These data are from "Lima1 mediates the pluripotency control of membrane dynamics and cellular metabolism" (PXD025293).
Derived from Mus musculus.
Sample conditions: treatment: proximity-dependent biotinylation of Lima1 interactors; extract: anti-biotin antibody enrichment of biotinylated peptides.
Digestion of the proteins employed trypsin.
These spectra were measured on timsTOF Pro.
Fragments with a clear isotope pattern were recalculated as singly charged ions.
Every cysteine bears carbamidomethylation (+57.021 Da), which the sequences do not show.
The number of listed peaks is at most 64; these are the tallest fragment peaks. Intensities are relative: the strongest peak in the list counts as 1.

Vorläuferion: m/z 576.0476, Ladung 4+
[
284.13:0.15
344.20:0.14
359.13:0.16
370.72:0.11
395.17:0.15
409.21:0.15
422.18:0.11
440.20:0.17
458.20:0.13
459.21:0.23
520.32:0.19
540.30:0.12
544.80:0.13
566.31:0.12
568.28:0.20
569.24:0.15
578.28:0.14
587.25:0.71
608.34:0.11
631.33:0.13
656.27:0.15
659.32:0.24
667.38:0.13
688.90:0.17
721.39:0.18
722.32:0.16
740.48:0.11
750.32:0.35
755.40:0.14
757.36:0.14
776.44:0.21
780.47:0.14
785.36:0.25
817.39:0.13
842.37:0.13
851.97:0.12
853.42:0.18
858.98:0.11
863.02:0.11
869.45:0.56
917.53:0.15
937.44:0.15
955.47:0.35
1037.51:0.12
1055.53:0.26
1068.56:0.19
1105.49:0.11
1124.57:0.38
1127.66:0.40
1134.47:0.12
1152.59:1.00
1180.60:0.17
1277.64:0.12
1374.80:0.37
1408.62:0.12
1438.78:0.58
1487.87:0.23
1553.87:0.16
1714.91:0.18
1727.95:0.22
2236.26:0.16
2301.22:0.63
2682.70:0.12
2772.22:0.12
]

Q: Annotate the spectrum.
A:
y4	520.32
y5	667.38
y6	780.47
y9	1127.66
y12	1438.78
y13++	776.44
y14	1714.91
b3	359.13
b4	458.20
b5	587.25
b6	750.32
b12	1408.62
y13-CH4SO	1487.87
b4-H2O	440.20
b5-H2O	569.24
a6	722.32
internal SHPH	459.21

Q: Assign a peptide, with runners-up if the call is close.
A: CPTVEYISSHPHILFM(ox)LLK [0.99]

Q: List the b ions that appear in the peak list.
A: b3, b4, b5, b6 and b12.